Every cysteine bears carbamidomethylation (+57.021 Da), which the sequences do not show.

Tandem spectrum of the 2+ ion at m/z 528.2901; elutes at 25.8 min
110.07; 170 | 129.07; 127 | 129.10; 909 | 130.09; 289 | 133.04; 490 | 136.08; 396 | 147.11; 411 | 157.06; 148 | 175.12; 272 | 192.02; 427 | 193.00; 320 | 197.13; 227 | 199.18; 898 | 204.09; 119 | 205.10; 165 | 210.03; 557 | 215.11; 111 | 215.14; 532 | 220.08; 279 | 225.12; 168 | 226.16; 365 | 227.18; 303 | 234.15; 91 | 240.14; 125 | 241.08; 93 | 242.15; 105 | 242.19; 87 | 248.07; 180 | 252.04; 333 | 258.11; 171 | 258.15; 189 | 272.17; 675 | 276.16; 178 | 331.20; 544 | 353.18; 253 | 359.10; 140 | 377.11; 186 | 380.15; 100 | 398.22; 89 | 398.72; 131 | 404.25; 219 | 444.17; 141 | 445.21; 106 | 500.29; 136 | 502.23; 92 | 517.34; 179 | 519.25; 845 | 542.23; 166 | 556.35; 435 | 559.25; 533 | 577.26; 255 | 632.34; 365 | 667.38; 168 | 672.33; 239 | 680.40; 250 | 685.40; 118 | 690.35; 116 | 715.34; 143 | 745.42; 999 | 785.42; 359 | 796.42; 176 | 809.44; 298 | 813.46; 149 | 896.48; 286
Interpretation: ELQEPKPSK
Certainty: very high, 99%
Calculated mass: 1054.5659 Da | Mass error: -0.2 ppm | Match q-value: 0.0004 | Stretches of unproven order: E1-L2, P5-K6
Fragment assignments: y1-H2O 129.10, y1-NH3 130.09, y1 147.11, a2 215.14, b2-H2O 225.12, y2 234.15, y3 331.20, b3-H2O 353.18, y7-H2O^2 398.22, y7-NH3^2 398.72, y5 556.35, y6-H2O 667.38, y6 685.40, y7-NH3 796.42, y7 813.46
Another precursor seems to contribute: CSEYLKEK/2 at m/z 528.76, with b2 248.07, y2 276.16, b3 377.11, y3 404.25, y4 517.34, y5 680.40, y6 809.44, y7 896.48

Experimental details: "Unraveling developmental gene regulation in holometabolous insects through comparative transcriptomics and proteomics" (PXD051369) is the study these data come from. Species of origin: Bombyx mori. Recorded for this sample: material: whole animal; time: pupa, day 3 post-pupation; stage: pupa. Enzyme used for proteolysis: trypsin. For these measurements the instrument was Orbitrap Exploris 480 and fragmentation was done by HCD.